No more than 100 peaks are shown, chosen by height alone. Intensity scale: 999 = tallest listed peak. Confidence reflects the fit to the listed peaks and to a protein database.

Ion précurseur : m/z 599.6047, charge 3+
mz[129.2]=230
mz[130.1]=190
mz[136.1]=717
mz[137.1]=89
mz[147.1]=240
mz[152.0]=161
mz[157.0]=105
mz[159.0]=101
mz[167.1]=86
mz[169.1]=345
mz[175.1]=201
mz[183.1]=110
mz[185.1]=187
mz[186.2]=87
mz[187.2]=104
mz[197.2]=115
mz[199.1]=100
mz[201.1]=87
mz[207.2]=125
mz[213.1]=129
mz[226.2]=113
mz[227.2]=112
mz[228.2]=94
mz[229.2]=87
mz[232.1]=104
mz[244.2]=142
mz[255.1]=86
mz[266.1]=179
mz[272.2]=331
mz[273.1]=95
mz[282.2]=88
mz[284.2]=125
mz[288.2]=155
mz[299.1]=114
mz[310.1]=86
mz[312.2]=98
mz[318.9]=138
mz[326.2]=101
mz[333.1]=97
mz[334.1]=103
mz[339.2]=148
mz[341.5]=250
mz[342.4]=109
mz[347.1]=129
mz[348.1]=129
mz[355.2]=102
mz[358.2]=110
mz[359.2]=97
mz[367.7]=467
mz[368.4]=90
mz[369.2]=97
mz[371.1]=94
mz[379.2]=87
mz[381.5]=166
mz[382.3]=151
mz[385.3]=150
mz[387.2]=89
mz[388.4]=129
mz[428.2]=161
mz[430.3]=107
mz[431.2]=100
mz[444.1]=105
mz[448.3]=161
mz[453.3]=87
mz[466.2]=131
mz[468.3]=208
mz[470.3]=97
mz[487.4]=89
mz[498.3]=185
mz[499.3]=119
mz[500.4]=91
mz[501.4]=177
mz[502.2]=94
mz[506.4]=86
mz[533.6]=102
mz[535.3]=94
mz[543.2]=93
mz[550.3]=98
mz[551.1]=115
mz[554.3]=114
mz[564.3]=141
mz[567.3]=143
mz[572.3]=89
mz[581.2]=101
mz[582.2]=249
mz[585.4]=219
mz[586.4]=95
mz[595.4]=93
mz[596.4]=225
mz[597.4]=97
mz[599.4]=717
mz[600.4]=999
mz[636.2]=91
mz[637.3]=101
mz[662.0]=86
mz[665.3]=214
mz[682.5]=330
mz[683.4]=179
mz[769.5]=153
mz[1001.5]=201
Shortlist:
1) KGSDGAS[Phospho]PPAS[Phospho]PSIIPR (likely, 80%)
2) KGS[Phospho]DGAS[Phospho]PPASPSIIPR (unlikely, 15%)
Assigned peaks (best match): y1 175.1 | y2 272.2 | y3 385.3 | y4 498.3 | y5 585.4 | y6 682.5 | b2-NH3 169.1 | b4-NH3 371.1 | b5-NH3 428.2 | b3-H2O or y2-NH3 255.1 | y5 iso1 586.4 | y6 iso1 683.4

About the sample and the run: The sample analysed here came from Mus musculus. Mass spectrometer used: Orbitrap Fusion Lumos. Fragments were measured at unit resolution, so match them within 0.5 m/z.